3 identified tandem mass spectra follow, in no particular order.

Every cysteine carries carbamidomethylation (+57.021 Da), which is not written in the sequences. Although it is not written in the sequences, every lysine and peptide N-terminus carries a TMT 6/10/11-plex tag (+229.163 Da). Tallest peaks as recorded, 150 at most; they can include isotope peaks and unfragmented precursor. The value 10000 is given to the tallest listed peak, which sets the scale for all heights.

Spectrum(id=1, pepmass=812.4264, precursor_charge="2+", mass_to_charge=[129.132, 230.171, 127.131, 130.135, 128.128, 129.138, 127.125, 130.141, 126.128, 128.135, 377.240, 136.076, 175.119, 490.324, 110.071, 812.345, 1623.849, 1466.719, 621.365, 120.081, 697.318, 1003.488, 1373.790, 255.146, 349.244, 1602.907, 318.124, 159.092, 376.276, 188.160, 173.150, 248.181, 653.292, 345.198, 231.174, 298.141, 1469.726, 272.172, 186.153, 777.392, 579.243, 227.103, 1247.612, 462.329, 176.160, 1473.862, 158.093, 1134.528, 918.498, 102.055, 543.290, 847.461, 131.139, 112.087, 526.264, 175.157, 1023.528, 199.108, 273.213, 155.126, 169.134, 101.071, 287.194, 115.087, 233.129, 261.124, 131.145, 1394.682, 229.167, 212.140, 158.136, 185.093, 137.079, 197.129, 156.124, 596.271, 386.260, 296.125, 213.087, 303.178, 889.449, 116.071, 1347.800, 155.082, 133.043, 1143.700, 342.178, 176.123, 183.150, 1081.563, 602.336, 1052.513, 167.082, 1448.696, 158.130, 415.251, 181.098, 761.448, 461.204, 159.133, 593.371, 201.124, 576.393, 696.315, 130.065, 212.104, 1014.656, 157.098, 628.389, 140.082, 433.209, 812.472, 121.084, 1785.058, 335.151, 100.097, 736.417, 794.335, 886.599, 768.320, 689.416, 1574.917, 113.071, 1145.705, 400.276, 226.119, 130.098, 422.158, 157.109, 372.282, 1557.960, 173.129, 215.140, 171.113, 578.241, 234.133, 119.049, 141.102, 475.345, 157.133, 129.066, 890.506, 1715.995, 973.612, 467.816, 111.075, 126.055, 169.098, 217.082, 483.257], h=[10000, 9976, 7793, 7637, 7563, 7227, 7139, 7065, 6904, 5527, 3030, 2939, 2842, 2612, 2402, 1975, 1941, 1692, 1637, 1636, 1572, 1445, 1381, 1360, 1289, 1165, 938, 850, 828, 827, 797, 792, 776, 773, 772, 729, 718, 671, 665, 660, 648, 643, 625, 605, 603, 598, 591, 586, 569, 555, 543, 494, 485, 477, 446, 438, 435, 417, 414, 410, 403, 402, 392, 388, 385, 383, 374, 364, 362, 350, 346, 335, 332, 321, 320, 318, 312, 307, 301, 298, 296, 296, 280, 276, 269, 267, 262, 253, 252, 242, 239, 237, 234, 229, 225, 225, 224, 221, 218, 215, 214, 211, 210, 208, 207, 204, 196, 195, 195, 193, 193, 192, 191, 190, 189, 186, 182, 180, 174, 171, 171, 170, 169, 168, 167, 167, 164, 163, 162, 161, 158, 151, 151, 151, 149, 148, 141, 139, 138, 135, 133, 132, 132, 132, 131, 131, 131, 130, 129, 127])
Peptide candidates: {"FLMPEAYPSSPR": "secure, 99%"}
Interpreted peaks: imm(E) at 102.055, imm(R-NH3) at 112.087, imm(F) at 120.081, imm(F) iso1 at 121.084, reporter ion at 126.128, reporter ion at 127.125, reporter ion at 127.131, reporter ion at 128.128, reporter ion at 128.135, reporter ion at 129.132, reporter ion at 129.138, reporter ion at 130.135, reporter ion at 130.141, reporter ion at 131.139, reporter ion at 131.145, imm(Y) at 136.076, imm(Y) iso1 at 137.079, y(1)-H2O at 157.109, y(1)-NH3 at 158.093, y(1) at 175.119, y(1) iso1 at 176.123, tag ion at 230.171, tag ion iso1 at 231.174, y(2)-NH3 at 255.146, y(2) at 272.172, int(PEA) at 298.141, y(3)-NH3 at 342.178, a(1) at 349.244, b(1) at 377.240, int(PEAY) at 461.204, a(2) at 462.329, b(2) at 490.324, y(5)-NH3 at 526.264, y(5) at 543.290, a(3) at 593.371, b(3) at 621.365, y(7) at 777.392, b(5) at 847.461, a(6) at 890.506, b(6) at 918.498, y(9) at 1003.488, b(7) at 1081.563, y(10) at 1134.528, y(11) at 1247.612, parent at 1623.849

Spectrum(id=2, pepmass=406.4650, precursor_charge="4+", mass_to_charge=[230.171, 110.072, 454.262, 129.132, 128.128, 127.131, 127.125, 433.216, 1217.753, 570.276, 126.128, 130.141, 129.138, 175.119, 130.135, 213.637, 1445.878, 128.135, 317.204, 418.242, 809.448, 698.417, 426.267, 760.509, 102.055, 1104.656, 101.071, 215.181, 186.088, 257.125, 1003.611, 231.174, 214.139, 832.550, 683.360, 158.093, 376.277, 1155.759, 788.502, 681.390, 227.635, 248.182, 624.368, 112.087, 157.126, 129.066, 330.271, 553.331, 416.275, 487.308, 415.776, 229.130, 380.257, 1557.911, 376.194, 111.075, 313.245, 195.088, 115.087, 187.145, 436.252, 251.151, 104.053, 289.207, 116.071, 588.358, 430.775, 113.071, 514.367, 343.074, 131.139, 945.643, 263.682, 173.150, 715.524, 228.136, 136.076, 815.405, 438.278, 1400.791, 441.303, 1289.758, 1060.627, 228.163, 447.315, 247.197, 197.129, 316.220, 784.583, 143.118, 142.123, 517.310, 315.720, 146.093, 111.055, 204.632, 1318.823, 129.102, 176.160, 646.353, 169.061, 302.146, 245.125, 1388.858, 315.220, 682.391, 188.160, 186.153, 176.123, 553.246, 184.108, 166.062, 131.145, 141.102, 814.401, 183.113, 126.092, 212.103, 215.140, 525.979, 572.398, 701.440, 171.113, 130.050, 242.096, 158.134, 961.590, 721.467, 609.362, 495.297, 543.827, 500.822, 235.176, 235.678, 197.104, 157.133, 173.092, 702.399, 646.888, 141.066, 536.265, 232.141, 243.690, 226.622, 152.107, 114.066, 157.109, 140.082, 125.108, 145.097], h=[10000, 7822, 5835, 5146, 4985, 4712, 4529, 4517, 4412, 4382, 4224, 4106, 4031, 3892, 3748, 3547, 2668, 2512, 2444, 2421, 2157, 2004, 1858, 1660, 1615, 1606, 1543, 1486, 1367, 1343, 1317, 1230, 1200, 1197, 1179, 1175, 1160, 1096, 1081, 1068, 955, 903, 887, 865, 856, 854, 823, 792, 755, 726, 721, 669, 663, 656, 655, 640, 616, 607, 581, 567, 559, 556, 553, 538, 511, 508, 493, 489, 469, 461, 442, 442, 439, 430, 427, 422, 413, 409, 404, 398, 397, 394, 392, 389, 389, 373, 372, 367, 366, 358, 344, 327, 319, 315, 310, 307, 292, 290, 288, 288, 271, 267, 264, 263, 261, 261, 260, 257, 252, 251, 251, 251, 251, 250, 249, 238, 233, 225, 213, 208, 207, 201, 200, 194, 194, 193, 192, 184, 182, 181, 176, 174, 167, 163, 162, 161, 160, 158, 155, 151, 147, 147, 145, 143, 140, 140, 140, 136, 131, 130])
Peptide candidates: {"SHVAGQMLHGGGSR": "secure, 99%"}
Interpreted peaks: imm(Q) at 101.071, imm(M) at 104.053, imm(H) at 110.072, imm(H) iso1 at 111.075, imm(R-NH3) at 112.087, reporter ion at 126.128, reporter ion at 127.125, reporter ion at 127.131, reporter ion at 128.128, reporter ion at 128.135, reporter ion at 129.132, reporter ion at 129.138, reporter ion at 130.135, reporter ion at 130.141, reporter ion at 131.139, reporter ion at 131.145, y(1)-H2O at 157.109, y(1)-NH3 at 158.093, y(1) at 175.119, y(1) iso1 at 176.123, b(2)(2+) at 227.635, int(VAG) at 228.136, tag ion at 230.171, tag ion iso1 at 231.174, y(2)-NH3 at 245.125, int(AGQ) at 257.125, a(1) at 289.207, y(3)-NH3 at 302.146, b(1) at 317.204, y(4) at 376.194, a(2) at 426.267, y(5) at 433.216, b(2)-H2O at 436.252, b(2) at 454.262, y(6)-NH3 at 553.246, b(3) at 553.331, y(6) at 570.276, b(4) at 624.368, b(5) at 681.390, b(5) iso1 at 682.391, y(7) at 683.360, b(6) at 809.448, y(8) at 814.401

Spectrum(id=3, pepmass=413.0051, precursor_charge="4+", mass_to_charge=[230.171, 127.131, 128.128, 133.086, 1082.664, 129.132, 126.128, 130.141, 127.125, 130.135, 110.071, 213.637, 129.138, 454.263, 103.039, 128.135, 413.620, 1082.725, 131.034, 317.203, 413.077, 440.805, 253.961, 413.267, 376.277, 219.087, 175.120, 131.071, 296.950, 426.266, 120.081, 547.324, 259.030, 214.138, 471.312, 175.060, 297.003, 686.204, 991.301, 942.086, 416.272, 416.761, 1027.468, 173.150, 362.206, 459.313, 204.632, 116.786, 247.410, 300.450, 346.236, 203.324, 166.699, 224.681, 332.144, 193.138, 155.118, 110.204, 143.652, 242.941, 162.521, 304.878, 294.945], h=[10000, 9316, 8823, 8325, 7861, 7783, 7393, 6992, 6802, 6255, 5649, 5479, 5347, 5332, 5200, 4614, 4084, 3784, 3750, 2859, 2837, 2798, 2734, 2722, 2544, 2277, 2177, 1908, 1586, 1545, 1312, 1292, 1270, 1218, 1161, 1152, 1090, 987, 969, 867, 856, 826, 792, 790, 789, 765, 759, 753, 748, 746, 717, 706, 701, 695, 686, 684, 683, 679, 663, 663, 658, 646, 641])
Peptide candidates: {"SHLSDFKK": "secure, 98%"}
Interpreted peaks: imm(H) at 110.071, imm(F) at 120.081, reporter ion at 126.128, reporter ion at 127.125, reporter ion at 127.131, reporter ion at 128.128, reporter ion at 128.135, reporter ion at 129.132, reporter ion at 129.138, reporter ion at 130.135, reporter ion at 130.141, tag ion at 230.171, b(1) at 317.203, y(1) at 376.277, a(2) at 426.266, y(3)(2+) at 440.805, b(2) at 454.263, y(5) at 1082.664

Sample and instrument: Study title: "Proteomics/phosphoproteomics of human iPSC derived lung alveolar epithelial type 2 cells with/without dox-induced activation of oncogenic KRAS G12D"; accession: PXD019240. The origin of the sample is Homo sapiens. Peptides were generated by digestion with trypsin. Instrument: Q Exactive HF-X. Processing: isotope clusters collapsed and converted to charge 1; other peaks left as measured.